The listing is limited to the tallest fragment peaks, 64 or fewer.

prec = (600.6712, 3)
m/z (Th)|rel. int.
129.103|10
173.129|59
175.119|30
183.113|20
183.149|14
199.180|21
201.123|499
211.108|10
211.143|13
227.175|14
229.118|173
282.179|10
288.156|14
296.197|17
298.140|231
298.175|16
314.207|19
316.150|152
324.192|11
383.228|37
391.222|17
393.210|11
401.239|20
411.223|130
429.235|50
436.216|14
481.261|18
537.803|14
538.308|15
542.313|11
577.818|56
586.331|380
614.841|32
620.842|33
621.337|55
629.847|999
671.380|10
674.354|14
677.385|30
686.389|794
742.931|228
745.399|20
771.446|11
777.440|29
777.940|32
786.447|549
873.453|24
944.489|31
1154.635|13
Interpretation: DLSLISPLAQAVRSSSR (confident)
Formula: C76H134N24O26
Precursor error: +0.9 ppm
Backbone bonds with an ion: 9 of 16
Observed mass: 1798.992 Da
Order taken from the database: D1-L2, A9-R13
Peak assignments:
y12++	629.847
y13++	686.389
y15++	786.447
a2	201.123
y11++	586.331
b3-H2O	298.140
y14++	742.931
b2	229.118
b3	316.150
b4-H2O	411.223
y11-NH3++	577.818
y12-NH3++	621.337
b4	429.235
y12-H2O++	620.842
y15-NH3++	777.940
y9-NH3	944.489
y1	175.119
y13-H2O++	677.385
y15-H2O++	777.440
y8-NH3	873.453
internal LI-CO	199.180
a4	401.239
y7-NH3	745.399
internal LSL	314.207
y9++	481.261
internal LSL-H2O	296.197
internal ISP	298.175
y10++ isotope	538.308
y6-NH3	674.354
internal LI	227.175
y10++	537.803
a3	288.156
internal PL-CO	183.149
y4	436.216
y11-NH3	1154.635
internal PL	211.143
b5	542.313
b2-H2O	211.108
internal PLA	282.179

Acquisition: Conditions of this sample: run type: standard. Fragment ions were generated by HCD. Origin: chemical peptide synthesis.